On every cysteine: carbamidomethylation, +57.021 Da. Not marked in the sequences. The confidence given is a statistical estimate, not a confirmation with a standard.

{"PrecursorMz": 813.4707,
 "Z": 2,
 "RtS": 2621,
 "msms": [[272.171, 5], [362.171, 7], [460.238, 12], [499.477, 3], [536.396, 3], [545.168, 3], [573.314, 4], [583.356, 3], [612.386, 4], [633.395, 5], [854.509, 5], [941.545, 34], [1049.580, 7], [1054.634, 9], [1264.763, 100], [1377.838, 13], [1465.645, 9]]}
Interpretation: TM(ox)LPLLSELGGIIPR
Assignment confidence: 99%
Runners-up: none
PTMs: oxidation on M2; Theoretical neutral mass: 1624.9222 Da; Share of listed intensity explained: 79%; Protein: Phytyl ester synthase 1, chloroplastic (PES1, Q9ZVN2); Protein's organism: Arabidopsis thaliana; Measured neutral mass: 1624.927 Da; Residues the ladder does not order: T1-M2, P4-L5, E8-L9, G10-I13, P14-R15
Peak labels: y2 272.171 | y6 612.386 | y8 854.509 | y9 941.545 | y10 1054.634 | y12 1264.763 | y13 1377.838 | b3 362.171

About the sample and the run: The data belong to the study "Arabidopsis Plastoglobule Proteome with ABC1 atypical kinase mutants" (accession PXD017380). The sample was prepared from Arabidopsis thaliana. The enzyme used for digestion was trypsin. Mass spectrometer: Q Exactive.